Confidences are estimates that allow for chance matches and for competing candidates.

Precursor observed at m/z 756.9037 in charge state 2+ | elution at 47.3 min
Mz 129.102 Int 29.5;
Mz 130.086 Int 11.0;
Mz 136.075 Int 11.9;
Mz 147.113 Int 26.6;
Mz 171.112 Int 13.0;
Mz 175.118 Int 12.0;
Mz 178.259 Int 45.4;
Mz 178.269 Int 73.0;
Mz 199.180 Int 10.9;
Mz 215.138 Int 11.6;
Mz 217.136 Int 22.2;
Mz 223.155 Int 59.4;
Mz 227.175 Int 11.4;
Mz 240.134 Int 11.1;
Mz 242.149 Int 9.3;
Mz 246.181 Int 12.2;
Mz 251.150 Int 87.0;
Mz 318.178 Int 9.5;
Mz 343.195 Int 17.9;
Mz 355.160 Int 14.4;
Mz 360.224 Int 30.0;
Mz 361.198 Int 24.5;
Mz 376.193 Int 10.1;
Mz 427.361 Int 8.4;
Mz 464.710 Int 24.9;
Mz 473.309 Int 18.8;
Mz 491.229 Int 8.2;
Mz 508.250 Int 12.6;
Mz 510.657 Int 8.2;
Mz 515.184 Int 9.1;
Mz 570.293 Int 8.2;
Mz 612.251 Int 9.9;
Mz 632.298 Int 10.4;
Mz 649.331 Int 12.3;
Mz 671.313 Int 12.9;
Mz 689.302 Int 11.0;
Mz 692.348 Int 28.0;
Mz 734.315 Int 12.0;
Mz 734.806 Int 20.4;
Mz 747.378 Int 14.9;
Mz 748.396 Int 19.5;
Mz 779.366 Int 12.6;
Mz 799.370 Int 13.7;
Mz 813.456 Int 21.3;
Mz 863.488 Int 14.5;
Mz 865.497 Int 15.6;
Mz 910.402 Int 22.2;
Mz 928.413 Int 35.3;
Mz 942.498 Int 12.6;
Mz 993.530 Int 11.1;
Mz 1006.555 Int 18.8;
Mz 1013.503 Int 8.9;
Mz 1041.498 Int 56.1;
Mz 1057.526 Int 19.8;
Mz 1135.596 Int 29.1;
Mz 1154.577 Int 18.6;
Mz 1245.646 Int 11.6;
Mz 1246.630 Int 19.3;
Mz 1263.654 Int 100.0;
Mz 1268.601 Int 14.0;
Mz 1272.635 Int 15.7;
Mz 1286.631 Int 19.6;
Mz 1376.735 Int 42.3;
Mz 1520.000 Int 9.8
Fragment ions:
y1 175.118
a2 199.180
b2 227.175
y4 376.193
precursor-NH3++ 748.396
y9 813.456
y10 942.498
y11 1057.526
b13-H2O 1263.654
y13 1286.631
Potential peptides:
- LLTQDEGPALVSGGR | 0.90
PTMs: none
Calculated monoisotopic mass: 1511.7944 Da
Explained intensity: 17%
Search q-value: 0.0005
Protein match: Iron-sulfur cluster assembly factor IBA57, mitochondrial (IBA57, A0A096MP42)
Residues: 333-347
Stretches of unproven order: T3-Q4, G7-V11, S12-G14
Apparently also in the isolation window: HLQEYQELLNVK/2 at m/z 757.40, with y1 147.113, y2 246.181, b2 251.150, y3 360.224, y4 473.309, b4 508.250, b5 671.313, b6 799.370, b7 928.413, y8 1006.555, b8 1041.498, y9 1135.596, b9 1154.577, y11 1376.735

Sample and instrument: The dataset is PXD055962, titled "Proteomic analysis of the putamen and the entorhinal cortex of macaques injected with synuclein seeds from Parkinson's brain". Conditions of this sample: organism: Papio (baboon). Digested with trypsin. Instrument used: Orbitrap Fusion Lumos. Fragmentation used: HCD.